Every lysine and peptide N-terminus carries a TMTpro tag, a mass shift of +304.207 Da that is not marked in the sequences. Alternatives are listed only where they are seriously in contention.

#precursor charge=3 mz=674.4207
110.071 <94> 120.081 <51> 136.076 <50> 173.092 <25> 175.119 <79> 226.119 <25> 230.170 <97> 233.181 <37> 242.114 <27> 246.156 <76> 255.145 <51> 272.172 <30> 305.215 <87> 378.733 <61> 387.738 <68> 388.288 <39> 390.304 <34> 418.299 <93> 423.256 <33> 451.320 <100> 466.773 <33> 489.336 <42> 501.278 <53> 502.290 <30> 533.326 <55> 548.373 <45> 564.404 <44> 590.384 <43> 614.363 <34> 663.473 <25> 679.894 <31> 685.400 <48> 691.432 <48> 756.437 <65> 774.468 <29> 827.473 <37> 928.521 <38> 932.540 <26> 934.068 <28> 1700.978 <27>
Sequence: IDKYTEVLK, probability 99%
Calculated monoisotopic mass: 2020.2390 Da
Intensity explained: 27%
Cleavages seen: 5 of 8
Species: Homo sapiens
Measured neutral mass: 2020.240 Da
Residues the ladder does not order: K3-E6
Fragment matches: 136.08 is immonium Y | 305.22 is whole tag | 390.30 is a1 | 418.30 is b1 | 451.32 is y1 | 533.33 is b2 | 564.40 is y2 | 663.47 is y3 | 679.89 is b6++

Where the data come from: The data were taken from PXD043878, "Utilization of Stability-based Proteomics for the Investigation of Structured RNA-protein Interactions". The sample under study is from Homo sapiens. The sample: strain: LNCaP; material: nuclear lysate. Proteolysis was carried out with trypsin. Instrument: Orbitrap Exploris 480, HCD.